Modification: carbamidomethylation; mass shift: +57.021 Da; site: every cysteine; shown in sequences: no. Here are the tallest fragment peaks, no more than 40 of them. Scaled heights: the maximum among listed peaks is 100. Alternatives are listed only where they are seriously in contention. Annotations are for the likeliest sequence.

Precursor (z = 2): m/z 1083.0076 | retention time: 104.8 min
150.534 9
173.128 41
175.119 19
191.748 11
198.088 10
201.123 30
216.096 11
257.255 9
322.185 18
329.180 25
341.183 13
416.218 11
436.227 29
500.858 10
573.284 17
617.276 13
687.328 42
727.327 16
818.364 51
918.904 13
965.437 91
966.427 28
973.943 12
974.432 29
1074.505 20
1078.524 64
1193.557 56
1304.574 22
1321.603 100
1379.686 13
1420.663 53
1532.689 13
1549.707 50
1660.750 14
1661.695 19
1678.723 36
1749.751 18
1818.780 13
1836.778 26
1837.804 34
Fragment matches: 173.128 a2+; 175.119 y1+; 198.088 internal QS-H2O; 201.123 b2+; 216.096 internal QS; 322.185 y2+; 329.180 b3+; 416.218 b4+; 436.227 y3+; 573.284 y4+; 687.328 y5+; 727.327 b7-H2O+; 818.364 y6+; 918.904 y15++; 965.437 y7+; 973.943 y16-H2O++; 974.432 y16-NH3++; 1074.505 prec-NH3++; 1078.524 y8+; 1193.557 y9+; 1304.574 y10-NH3+; 1321.603 y10+; 1420.663 y11+; 1532.689 y12-NH3+; 1549.707 y12+; 1660.750 y13-H2O+; 1678.723 y13+; 1818.780 y15-H2O+
ID: SIQSAEEVQDLFMNHNFR [confident]
Precursor error: -0.0 ppm
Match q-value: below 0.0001
Protein match: Glycerol-3-phosphate dehydrogenase [NAD(P)+] (gpsA, A0ABM5LY45)
Location: 158-175
Neutral mass: 2164.001 Da
Order taken from the database: S1-I2

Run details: Material from Bacillus atrophaeus ATCC 9372 was analysed. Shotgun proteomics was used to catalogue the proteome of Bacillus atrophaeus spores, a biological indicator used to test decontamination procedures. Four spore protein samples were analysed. Sample details: strain: ATCC 9372; material: spores; extract: SDS-PAGE single band, trypsin digest. Enzyme used for proteolysis: trypsin. Run on Q Exactive HF.